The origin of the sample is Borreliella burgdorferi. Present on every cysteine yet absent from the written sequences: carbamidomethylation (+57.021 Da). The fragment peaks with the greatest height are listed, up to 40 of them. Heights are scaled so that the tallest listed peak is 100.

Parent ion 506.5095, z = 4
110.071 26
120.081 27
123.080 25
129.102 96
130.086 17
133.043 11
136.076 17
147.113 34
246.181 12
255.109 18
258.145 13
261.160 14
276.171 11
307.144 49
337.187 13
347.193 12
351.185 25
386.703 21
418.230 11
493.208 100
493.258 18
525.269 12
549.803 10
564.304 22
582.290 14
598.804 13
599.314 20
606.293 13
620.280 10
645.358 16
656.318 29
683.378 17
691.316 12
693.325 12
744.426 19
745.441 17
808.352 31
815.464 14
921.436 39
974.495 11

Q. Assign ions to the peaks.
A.
120.081  imm(F)
129.102  y1-H2O
130.086  y1-NH3
133.043  imm(C(cam))
147.113  y1
258.145  int. SLG
276.171  int. FK
307.144  y2
493.208  y4
525.269  y9^2
582.290  b5-NH3
598.804  y10^2
599.314  b5
606.293  y5
656.318  y11^2
693.325  y6
808.352  y7
921.436  y8
974.495  b8

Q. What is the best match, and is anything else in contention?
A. {"IKNENLDFKIDSLGECK": "99%"}

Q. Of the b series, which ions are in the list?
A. b5 and b8.

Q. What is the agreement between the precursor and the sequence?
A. The theoretical value, m/z 506.5096, yields a relative error of -0.1 ppm.

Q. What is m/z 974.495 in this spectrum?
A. The ion b8 accounts for m/z 974.495: the first 8 residues (IKNENLDF), charge 1+.